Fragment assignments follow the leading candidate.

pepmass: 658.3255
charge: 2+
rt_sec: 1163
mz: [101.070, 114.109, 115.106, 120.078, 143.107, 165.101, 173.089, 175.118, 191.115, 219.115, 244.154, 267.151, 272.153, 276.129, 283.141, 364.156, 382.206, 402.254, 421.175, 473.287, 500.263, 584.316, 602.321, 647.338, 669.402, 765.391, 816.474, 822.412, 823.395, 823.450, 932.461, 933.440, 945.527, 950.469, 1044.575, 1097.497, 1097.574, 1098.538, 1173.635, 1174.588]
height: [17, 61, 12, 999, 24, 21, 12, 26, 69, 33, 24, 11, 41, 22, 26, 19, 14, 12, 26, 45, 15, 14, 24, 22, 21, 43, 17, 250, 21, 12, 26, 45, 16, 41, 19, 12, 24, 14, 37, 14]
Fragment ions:
Imm-Q: 101.070
y1+: 175.118
a2+: 191.115
b2+: 219.115
int(YEA): 364.156
y4+: 402.254
int(GYEA): 421.175
y5+: 473.287
y6-H2O+: 584.316
y6+: 602.321
y7+: 765.391
y8+: 822.412
y9-H2O+: 932.461
y9-NH3+: 933.440
y9+: 950.469
y10+: 1097.574
ID: AFFQGYEAAVGR
Est. probability: 99%
Runners-up: none close
Mods: none | Mass error: +0.6 ppm | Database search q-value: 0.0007 | Protein: Peptidase S8/S53 domain-containing protein (COLO4_12644, A0A1R3K056) | Location: 199-210 | Protein's organism: Corchorus olitorius

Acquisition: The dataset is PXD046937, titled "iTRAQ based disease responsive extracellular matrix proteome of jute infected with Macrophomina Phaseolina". Sample organism: Corchorus olitorius. The study asks how the extracellular matrix (cell wall) proteome of jute seedlings changes over time after infection with the stem rot fungus Macrophomina phaseolina. An uninfected control and samples taken at 24, 48 and 96 hours post infection were labelled with iTRAQ 4-plex, pooled, split by SCX into eight fractions and analysed by LC-MS/MS, with four biological replicates described. Conditions of this sample: run type: fraction series; material: seedling extracellular matrix; extract: CaCl2-extracted cell wall proteins; itraq mix: uninfected control (114), Macrophomina phaseolina infected 24 h (115), 48 h (116), 96 h (117); fraction: SCX fraction 8. Protease for the digest: trypsin. Instrument: TripleTOF 6600.